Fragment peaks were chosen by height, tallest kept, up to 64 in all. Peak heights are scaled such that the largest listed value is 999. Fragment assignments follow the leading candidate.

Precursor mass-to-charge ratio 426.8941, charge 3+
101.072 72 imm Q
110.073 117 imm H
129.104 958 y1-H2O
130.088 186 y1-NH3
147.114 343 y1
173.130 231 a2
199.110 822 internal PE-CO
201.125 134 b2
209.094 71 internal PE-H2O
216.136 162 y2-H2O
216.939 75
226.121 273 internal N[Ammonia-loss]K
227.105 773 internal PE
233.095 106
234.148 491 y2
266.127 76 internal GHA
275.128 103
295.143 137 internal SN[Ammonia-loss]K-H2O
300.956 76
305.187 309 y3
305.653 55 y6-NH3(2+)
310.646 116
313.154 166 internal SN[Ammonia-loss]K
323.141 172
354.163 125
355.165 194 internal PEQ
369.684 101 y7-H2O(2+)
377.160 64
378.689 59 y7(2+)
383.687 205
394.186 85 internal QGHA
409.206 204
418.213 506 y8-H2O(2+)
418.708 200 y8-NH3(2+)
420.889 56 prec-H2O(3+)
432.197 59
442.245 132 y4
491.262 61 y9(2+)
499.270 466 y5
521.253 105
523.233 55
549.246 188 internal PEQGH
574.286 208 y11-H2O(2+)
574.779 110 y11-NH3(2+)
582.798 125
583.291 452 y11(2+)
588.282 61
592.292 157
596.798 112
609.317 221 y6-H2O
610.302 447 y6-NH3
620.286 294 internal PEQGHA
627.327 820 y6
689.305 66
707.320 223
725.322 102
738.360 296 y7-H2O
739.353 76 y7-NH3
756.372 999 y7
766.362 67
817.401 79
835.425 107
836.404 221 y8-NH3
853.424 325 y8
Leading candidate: LSN[Ammonia-loss]KPEQGHASK
Certainty: 90%
Molecular formula: C54H87N17O19
Precursor neutral mass: 1277.660 Da

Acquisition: The peptides come from proteins digested with trypsin. The spectra come from Q Exactive HF-X, and fragmentation was by HCD.